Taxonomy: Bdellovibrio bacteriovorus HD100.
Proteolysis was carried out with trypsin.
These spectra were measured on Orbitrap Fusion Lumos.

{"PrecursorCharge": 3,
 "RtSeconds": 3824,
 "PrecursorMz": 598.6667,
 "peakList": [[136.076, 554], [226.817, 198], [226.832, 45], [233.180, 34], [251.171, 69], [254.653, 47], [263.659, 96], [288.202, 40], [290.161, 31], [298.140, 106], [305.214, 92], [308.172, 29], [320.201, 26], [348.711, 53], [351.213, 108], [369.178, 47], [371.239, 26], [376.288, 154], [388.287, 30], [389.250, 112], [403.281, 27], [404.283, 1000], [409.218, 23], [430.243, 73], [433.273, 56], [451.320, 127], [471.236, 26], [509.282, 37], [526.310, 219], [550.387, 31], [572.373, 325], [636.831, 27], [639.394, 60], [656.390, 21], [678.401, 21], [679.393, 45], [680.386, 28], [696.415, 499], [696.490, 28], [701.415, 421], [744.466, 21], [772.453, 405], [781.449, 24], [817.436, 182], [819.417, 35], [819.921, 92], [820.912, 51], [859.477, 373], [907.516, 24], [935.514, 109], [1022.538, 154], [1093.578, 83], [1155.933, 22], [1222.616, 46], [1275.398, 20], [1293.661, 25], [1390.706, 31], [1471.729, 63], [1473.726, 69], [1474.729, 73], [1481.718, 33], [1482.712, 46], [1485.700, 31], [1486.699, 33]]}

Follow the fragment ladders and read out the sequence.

The precursor ion (m/z 598.6667, charge 3+) has a neutral mass of 1792.978 Da.

Start at 19.018 (water plus a proton) and follow the y series from the C-terminus:
y2 288.202: +269.184 = a gap consistent with L/I + R
y3 389.250: +101.048 = T
y4 526.310: +137.060 = H
y5 639.394: +113.084 = L/I
y6 696.415: +57.021 = G
y7 859.477: +163.062 = Y
y8 1022.538: +163.061 = Y
y9 1093.578: +71.040 = A
y10 1222.616: +129.038 = E
y11 1293.661: +71.045 = A
y12 1390.706: +97.045 = P
Last y ion to whole peptide (MH+): 403.28 = V with the terminal +304.21

Starting from a proton (1.007), the b series reads from the N-terminus:
b1 404.283: +403.276 = V with the terminal +304.21
b3 572.373: +168.090 = a gap consistent with A + P
b4 701.415: +129.042 = E
b5 772.453: +71.038 = A
b6 935.514: +163.061 = Y

Together the steps give [+304.2071]-VPAEAYYGLHT<269.184>, with each open stretch written as its mass. Read L as L or I.

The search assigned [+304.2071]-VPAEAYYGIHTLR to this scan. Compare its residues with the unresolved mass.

269.184 = LR (calculated 269.185)
Calculated mass 1792.980 Da; observed 1792.978 Da.

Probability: 99%
Labelled peaks:
288.202,y2
389.250,y3
526.310,y4
263.659,y4++
639.394,y5
320.201,y5++
696.415,y6
348.711,y6++
859.477,y7
430.243,y7++
1022.538,y8
1093.578,y9
1222.616,y10
1293.661,y11
1390.706,y12
404.283,b1
572.373,b3
701.415,b4
772.453,b5
935.514,b6
371.239,y3-H2O
509.282,y4-NH3
254.653,y4-H2O++
678.401,y6-H2O
679.393,y6-NH3
376.288,a1
907.516,a6
298.140,int. PAE
308.172,int. GIH
369.178,int. PAEA
409.218,int. GIHT
471.236,int. YGIH
136.076,Y immonium
305.214,cleaved tag